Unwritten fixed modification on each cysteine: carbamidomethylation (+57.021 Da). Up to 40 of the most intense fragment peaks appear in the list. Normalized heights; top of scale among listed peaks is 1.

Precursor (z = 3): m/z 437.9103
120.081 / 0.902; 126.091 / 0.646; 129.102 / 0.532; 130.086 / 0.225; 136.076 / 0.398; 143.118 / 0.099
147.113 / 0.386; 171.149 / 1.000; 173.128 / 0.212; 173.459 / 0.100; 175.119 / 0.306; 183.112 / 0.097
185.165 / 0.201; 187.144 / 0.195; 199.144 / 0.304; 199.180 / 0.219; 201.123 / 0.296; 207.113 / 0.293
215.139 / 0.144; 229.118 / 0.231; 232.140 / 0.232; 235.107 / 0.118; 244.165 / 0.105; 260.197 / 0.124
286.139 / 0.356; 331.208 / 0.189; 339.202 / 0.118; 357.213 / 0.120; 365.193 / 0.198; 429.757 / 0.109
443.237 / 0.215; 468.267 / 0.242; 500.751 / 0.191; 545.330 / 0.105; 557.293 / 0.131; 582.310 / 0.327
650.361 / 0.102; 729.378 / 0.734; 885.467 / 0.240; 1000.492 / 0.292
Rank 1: VVIDGVFNHVGR
Est. probability: 0.50
Other possibilities: VVLDGVFNHVGR (0.50)
I/L variants: identical fragment masses.
Peak labels for the first candidate: Imm-F 120.081, a2 171.149, y1 175.119, b2 199.144, internal-ID-CO 201.123, internal-ID 229.118, y2 232.140, internal-IDG 286.139, y3 331.208, y6++ 365.193, y8++ 443.237, y4 468.267, y9++ 500.751, y10++ 557.293, y5 582.310, y6 729.378, y8 885.467, y9 1000.492

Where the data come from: The digesting enzyme was trypsin. Mass spectrometer: Orbitrap Fusion. Fragmentation method: HCD.